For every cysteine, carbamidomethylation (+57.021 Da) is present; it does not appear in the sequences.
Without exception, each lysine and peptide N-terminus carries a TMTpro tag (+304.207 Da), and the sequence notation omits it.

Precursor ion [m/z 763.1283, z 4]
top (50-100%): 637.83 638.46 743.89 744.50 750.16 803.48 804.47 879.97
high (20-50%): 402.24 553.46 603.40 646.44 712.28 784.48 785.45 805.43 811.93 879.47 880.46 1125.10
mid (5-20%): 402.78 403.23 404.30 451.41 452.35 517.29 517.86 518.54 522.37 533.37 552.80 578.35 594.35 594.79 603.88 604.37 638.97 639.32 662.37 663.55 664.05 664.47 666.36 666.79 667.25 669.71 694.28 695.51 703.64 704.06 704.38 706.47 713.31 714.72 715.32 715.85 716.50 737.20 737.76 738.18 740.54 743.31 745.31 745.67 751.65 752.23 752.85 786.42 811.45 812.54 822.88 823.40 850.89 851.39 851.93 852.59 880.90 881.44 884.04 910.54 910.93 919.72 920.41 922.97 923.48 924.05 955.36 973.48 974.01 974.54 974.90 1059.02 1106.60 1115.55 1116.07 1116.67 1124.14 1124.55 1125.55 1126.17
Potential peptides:
  EVEEELATSGGQSPTGEQIPQFQQR (prob. 99%)
PTMs: only the fixed ones; Bond coverage: 11 of 24; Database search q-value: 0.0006; Source protein: Microtubule-actin cross-linking factor 1, isoforms 6/7 (MACF1, O94854); Organism: Homo sapiens
Annotation: 533.37 [b2]; 578.35 [y4]; 662.37 [b3]; 706.47 [y5]; 803.48 [y6]; 811.45 [b13²⁺]; 850.89 [y15²⁺ or b14-H2O²⁺]; 879.47 [y16²⁺]; 910.54 [b15²⁺]; 920.41 [b5]; 922.97 [y17²⁺]; 973.48 [y18²⁺]; 1124.14 [b19²⁺]

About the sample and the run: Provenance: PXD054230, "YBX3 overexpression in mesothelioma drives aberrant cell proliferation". The analysed material came from Homo sapiens. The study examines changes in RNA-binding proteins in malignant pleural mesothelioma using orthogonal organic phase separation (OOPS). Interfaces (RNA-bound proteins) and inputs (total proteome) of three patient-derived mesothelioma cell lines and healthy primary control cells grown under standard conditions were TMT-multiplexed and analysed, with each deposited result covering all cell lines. Recorded for this sample: material: cultured cells; mixed conditions: mesothelioma patient-derived cell lines 7T, 8T, 13T and healthy primary control cells. Proteolysis: trypsin. Run on Orbitrap Fusion Lumos, fragmented with CID. Low-resolution MS/MS; allow 0.5 m/z on fragment masses.